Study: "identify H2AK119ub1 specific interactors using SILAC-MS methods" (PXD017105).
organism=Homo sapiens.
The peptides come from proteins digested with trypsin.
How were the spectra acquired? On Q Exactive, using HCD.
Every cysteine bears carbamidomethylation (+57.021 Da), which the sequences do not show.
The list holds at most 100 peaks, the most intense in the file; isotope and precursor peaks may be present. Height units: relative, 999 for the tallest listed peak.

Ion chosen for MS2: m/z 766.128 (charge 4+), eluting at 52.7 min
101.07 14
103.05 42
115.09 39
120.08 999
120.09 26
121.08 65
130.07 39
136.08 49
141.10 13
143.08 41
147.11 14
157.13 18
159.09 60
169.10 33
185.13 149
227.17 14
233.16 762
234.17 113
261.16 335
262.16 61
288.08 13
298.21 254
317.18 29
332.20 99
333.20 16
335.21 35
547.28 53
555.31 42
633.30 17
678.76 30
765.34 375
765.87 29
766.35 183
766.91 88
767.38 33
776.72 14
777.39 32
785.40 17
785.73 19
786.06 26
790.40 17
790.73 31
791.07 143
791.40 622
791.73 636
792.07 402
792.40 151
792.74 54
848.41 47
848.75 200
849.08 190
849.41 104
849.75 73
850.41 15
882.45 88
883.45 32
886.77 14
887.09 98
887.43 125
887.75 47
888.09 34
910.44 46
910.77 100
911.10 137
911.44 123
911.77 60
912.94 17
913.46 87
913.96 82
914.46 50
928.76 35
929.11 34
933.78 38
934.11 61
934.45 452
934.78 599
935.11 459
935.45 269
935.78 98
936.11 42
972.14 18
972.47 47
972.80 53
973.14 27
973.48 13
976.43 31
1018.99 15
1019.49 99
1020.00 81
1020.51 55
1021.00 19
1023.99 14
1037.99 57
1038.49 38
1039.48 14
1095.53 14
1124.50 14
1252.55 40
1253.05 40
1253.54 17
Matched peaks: y1 = 185.13, y2 = 298.21, y4 = 555.31, y6 = 785.40, y7 = 882.45, y15++ = 913.46, y17++ = 1019.49, y20+++ = 791.40, y22+++ = 848.75, y23+++ = 887.09, y24+++ = 910.77, y25+++ = 934.45, y26+++ = 972.14, b2 = 261.16, b3 = 332.20, a2 = 233.16, int AA-CO = 115.09, int PA-CO = 141.10, int AA = 143.08, int PA = 169.10, int DGD = 288.08, int PAR(+10) = 335.21, immonium Q = 101.07, immonium F = 120.08, immonium W = 159.09, immonium F isotope = 121.08, a2 isotope = 234.17, b2 isotope = 262.16, b3 isotope = 333.20, y20+++ isotope = 791.73, y20+++ 2nd isotope = 792.07, y20+++ 3rd isotope = 792.40, y22+++ isotope = 849.08, y22+++ 2nd isotope = 849.41, y22+++ 3rd isotope = 849.75, y23+++ isotope = 887.43, y23+++ 2nd isotope = 887.75, y23+++ 3rd isotope = 888.09, y24+++ isotope = 911.10, y24+++ 2nd isotope = 911.44, y24+++ 3rd isotope = 911.77, y15++ isotope = 913.96, y15++ 2nd isotope = 914.46, y25+++ isotope = 934.78, y25+++ 2nd isotope = 935.11, y25+++ 3rd isotope = 935.45, y26+++ isotope = 972.47, y26+++ 2nd isotope = 972.80, y26+++ 3rd isotope = 973.14
Putative peptide: FLAADGDPAR(+10)PDGSWTFAQR(+10)PTEQELR(+10) (confidence 99%)
PTMs: a heavy SILAC label on R10, a heavy SILAC label on R20 and a heavy SILAC label on R27
Chemical formula: C115[13C]18H199N27[15N]12O43
Theoretical neutral mass: 3060.4832 Da
Explained intensity: 79%
Cleavages seen: 13 of 26
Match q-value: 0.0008
Protein match: Activator of basal transcription 1 (ABT1, Q9ULW3)
Taxon: Homo sapiens
Measured neutral mass: 3060.483 Da